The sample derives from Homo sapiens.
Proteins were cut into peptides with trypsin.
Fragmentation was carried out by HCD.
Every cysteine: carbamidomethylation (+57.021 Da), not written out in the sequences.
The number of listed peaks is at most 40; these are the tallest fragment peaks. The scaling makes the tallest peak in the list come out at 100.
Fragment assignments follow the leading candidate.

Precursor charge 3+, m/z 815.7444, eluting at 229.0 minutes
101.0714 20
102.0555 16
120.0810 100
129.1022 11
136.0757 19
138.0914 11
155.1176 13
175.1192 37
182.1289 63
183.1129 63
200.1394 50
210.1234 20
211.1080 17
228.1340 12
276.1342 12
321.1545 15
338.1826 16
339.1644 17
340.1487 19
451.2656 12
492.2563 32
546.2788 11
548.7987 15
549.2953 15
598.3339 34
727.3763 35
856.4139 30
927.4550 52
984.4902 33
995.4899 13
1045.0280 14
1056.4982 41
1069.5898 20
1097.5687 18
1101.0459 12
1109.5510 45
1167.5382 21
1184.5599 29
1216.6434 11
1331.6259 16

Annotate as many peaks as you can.
120.0810  immonium F
927.4550  y7
200.1394  a2
1109.5510  y17^2
1056.4982  y8
175.1192  y1
727.3763  y5
598.3339  y4
984.4902  b8-NH3
492.2563  b8-H2O^2
856.4139  y6
1184.5599  y9
1167.5382  y9-NH3
210.1234  b2-H2O
101.0714  a1
136.0757  immonium Y
340.1487  b3-NH3
1097.5687  b9-NH3
339.1644  b3-H2O
211.1080  b2-NH3
1331.6259  y10
102.0555  immonium E
338.1826  y2
549.2953  b9-NH3^2
321.1545  y2-NH3
548.7987  b9-H2O^2
1045.0280  y16^2
995.4899  y15^2
228.1340  b2
276.1342  FQ internal
451.2656  y3
546.2788  FRQN internal

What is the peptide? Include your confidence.
QVEVFRQNLFQEAEEFLYR
Posterior probability: 0.99

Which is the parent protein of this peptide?
Proteasome activator complex subunit 2 (PSME2, Q9UL46), residues 16 to 34.

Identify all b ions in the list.
b2.

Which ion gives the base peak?
The identity of the m/z 120.0810 peak is immonium F: the immonium ion of phenylalanine.

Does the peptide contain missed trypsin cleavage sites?
The count is 1, after R6.